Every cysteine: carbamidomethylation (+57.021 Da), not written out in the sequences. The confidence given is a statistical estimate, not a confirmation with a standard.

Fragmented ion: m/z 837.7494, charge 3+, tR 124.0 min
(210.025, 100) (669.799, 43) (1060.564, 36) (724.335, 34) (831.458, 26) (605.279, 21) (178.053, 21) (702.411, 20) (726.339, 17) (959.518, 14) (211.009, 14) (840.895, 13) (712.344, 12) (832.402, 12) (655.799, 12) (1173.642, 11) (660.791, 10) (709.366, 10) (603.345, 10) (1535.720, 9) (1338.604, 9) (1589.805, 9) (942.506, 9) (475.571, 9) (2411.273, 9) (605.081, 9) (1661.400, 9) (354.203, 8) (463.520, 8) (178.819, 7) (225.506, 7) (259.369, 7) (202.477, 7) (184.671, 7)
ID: N[+0.9840]TVRDHPTTGEELTQEVVDTIR (confidence 80%) / anything else (confidence 20%)
What each peak is: 603.35 (y5), 605.28 (b11^2+), 660.79 (b12-H2O^2+), 669.80 (b12^2+), 702.41 (y6), 724.34 (b6), 726.34 (b13^2+), 831.46 (y7), 840.90 (b15^2+), 959.52 (y8), 1060.56 (y9), 1173.64 (y10), 1338.60 (b12), 1589.81 (y14)

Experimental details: Species listed for the study: Leishmania tarentolae and Trypanosoma cruzi cruzi. Peptides were generated by digestion with trypsin. Instrument | Q Exactive.